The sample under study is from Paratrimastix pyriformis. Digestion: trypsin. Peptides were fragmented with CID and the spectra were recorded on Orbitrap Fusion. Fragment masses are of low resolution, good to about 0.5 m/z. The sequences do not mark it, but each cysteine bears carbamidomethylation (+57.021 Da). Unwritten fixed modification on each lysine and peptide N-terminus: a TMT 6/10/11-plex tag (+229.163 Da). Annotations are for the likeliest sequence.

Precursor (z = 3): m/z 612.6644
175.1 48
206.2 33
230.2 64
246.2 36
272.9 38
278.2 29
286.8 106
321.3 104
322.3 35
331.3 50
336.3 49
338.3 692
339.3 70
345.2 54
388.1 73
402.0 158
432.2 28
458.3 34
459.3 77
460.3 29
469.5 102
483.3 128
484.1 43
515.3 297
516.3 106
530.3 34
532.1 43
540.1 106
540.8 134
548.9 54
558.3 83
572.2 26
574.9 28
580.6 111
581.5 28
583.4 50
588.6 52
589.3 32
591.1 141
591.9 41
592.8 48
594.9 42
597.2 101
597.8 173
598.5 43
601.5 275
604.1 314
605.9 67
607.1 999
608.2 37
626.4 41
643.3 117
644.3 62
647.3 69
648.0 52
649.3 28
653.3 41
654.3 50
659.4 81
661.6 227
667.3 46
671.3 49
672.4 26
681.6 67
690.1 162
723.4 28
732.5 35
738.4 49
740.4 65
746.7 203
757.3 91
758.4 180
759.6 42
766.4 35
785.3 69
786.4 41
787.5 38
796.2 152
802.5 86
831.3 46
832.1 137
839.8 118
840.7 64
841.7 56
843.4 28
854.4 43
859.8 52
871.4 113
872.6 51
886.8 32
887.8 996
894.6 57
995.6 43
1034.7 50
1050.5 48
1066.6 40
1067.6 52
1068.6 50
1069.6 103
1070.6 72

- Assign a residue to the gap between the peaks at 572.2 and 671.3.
  Taking the difference yields 99.1, in agreement with valine (V), residue mass 99.1.

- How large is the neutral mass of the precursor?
  In daltons, 1834.971, from (m/z − 1.00728) × 3.

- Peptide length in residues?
  Peptide length = 14 residues.

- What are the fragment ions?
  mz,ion
175.1,y1 +R
246.2,y2 +A
345.2,y3 +V
458.3,y4 +L
515.3,y5 +G
643.3,y6 +Q
757.3,y7 +N
871.4,y8 +N
572.2,b3 +RGE
286.8,b3²⁺
671.3,b4 +V
802.5,b5 +M
402.0,b5²⁺
483.3,b6²⁺ +Y
540.8,b7²⁺ +N
597.2,b8²⁺ +N
661.6,b9²⁺ +Q
690.1,b10²⁺ +G
746.7,b11²⁺ +L
796.2,b12²⁺ +V
516.3,y5 iso1
644.3,y6 iso1
672.4,b4 iso1
872.6,y8 iso1

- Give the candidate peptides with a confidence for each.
  1. RGEVMYNNQGLVAR (0.99)

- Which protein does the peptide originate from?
  GDP-Man:Man(3)GlcNAc(2)-PP-Dol alpha-1,2-mannosyltransferase (PAPYR_5396, A0ABQ8UI24), residues 238 to 251.

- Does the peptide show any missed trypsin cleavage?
  1 (after R1).

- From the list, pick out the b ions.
  b3, b4, b5, b6, b7, b8, b9, b10, b11 and b12.